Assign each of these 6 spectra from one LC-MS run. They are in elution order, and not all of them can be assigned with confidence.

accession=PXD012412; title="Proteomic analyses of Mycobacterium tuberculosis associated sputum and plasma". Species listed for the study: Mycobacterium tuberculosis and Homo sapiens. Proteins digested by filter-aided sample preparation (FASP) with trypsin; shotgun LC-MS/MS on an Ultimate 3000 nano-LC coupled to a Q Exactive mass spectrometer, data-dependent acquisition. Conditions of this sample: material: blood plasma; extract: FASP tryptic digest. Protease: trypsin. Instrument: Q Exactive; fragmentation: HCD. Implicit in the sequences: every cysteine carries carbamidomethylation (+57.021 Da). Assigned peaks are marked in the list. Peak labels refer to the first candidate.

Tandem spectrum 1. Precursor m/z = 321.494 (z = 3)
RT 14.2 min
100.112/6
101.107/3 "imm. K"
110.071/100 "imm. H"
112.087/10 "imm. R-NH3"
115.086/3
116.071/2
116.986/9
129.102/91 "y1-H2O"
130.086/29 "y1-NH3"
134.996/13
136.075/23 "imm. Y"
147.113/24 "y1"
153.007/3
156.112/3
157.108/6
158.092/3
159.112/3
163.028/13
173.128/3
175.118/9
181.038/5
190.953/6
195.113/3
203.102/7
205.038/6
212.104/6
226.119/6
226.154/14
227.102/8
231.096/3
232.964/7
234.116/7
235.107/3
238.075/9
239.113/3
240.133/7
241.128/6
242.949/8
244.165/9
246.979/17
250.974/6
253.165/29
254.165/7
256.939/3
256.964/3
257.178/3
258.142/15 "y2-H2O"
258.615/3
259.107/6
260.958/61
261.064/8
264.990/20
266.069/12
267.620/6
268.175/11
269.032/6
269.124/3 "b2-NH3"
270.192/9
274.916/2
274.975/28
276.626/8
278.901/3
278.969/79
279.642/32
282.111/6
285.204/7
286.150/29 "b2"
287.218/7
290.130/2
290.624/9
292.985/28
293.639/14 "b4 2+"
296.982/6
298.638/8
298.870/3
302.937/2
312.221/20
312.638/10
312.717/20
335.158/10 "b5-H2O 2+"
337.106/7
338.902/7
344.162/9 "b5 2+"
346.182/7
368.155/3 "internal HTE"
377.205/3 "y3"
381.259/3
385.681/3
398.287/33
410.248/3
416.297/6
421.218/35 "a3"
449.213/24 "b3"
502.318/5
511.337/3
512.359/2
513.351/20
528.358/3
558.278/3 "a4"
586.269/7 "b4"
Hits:
1. REYHTEK 95%
Modifications: none; Matched intensity: 35%; Observed mass: 961.460 Da; Order not fixed by the main ion series: R1-E2

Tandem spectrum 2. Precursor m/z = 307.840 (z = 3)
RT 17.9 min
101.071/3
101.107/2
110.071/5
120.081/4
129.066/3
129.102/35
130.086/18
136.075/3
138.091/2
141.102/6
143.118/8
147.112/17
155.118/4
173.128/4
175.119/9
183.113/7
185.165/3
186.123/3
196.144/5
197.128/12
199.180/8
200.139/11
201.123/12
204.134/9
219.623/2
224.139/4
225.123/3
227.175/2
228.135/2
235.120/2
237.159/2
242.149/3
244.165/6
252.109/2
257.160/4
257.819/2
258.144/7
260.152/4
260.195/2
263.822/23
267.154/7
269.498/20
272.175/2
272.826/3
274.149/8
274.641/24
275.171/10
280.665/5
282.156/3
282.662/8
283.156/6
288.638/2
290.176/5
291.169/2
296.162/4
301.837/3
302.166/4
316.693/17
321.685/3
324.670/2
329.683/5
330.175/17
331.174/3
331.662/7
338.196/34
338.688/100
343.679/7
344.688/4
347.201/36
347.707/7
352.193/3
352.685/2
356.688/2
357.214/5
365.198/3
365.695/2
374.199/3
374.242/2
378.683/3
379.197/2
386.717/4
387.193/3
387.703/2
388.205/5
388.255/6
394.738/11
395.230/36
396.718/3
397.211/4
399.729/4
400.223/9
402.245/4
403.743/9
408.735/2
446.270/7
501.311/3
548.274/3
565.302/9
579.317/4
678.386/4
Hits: unknown
Observed mass: 920.498 Da

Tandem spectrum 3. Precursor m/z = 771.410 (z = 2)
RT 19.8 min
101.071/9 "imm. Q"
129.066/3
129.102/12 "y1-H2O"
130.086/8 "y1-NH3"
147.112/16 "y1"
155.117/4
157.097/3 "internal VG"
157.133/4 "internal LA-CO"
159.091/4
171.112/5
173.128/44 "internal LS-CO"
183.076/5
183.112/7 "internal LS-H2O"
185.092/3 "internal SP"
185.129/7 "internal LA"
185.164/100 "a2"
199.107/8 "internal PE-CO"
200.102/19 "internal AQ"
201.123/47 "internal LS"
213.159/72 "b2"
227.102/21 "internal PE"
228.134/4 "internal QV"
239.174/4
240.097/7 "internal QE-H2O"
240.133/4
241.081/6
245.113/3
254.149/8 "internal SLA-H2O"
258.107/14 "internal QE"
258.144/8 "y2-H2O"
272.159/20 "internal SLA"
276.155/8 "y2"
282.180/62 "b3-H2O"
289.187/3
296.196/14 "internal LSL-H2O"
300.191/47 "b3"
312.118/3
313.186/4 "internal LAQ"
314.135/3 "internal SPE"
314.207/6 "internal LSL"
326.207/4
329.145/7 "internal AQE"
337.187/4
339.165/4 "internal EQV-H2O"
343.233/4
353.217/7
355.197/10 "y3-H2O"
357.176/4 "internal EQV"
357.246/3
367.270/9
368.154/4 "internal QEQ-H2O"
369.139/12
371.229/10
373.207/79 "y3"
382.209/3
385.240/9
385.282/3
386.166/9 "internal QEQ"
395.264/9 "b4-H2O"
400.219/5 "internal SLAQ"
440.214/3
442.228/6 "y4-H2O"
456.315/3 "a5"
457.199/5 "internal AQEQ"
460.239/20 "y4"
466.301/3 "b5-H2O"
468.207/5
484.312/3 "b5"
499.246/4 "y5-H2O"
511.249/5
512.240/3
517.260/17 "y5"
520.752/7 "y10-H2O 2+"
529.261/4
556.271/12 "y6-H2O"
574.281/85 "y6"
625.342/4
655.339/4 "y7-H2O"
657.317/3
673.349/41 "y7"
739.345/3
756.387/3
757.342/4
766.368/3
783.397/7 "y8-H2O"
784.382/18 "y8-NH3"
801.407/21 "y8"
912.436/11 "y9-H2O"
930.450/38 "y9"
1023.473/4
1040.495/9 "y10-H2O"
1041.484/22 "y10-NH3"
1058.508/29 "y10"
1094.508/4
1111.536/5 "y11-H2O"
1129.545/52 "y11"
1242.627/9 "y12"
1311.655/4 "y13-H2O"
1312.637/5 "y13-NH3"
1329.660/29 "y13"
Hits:
1. VLSLAQEQVGGSPEK 99%
Modifications: none; Matched intensity: 88%; Observed mass: 1540.805 Da; Order not fixed by the main ion series: V1-L2

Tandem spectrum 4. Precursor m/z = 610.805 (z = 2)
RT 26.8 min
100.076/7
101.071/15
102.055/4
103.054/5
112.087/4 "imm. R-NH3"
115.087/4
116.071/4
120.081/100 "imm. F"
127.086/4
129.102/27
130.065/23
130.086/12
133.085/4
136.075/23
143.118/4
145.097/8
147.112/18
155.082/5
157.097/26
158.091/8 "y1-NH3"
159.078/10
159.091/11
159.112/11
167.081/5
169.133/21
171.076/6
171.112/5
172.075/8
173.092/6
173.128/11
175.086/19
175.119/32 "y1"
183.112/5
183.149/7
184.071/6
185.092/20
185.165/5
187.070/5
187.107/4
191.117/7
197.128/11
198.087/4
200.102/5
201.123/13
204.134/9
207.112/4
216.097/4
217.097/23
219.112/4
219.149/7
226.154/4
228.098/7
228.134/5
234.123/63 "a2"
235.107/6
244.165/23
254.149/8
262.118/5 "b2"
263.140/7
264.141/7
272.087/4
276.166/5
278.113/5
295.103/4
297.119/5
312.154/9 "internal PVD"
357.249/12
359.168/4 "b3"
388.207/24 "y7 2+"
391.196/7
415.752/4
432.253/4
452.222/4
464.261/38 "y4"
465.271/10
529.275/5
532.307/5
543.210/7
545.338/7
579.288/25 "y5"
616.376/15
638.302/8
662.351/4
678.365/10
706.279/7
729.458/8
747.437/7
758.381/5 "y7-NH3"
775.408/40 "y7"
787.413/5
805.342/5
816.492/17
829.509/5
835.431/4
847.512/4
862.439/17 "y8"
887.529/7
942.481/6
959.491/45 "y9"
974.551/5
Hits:
1. NFPSPVDAAFR 99%
Modifications: none; Matched intensity: 37%; Observed mass: 1219.595 Da; Order not fixed by the main ion series: N1-F2, P5-V6, A8-F10

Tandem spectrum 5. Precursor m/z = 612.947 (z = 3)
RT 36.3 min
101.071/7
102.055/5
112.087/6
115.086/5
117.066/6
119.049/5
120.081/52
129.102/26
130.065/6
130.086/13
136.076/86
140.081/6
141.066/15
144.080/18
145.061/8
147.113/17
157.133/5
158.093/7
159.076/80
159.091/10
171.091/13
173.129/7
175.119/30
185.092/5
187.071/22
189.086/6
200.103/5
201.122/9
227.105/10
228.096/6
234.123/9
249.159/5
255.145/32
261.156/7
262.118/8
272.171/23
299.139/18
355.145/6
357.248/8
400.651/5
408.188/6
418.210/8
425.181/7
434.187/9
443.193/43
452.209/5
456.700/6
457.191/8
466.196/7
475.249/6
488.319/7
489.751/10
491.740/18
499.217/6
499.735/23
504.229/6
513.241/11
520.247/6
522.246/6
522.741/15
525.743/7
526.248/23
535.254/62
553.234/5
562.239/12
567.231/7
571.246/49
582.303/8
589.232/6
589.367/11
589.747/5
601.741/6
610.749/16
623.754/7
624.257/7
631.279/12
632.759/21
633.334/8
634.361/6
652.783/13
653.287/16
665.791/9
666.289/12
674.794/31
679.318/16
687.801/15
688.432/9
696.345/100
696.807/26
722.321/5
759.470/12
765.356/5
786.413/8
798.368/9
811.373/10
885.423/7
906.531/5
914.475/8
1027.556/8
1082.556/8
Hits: none found
Observed mass: 1835.819 Da

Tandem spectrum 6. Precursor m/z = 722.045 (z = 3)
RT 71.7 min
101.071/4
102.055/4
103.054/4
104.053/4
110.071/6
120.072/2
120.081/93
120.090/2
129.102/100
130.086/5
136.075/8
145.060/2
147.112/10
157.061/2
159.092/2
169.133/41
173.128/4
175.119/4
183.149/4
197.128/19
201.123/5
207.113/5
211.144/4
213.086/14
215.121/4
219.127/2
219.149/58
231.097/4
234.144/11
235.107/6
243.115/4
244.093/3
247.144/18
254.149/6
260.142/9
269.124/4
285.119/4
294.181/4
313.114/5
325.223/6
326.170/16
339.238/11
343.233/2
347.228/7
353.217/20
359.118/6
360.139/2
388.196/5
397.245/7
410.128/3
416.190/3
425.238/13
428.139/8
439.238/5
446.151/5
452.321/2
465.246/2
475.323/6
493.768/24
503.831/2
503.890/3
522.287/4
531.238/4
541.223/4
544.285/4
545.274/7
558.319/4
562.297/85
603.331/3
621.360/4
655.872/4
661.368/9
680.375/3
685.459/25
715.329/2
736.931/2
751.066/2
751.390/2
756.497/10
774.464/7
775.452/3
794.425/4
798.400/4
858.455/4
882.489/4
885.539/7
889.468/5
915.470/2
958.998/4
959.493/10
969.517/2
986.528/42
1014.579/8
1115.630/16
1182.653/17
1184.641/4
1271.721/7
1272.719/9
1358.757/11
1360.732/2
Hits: not identified
Observed mass: 2163.113 Da
Seems to contain ions of: MKPVPDLVPGNFK, 2+, precursor 721.40. Ions: y1 147.112, b2 260.142, y2 294.181, y4 465.246, y5 562.297, y6 661.368, y9 986.528, y11 1182.653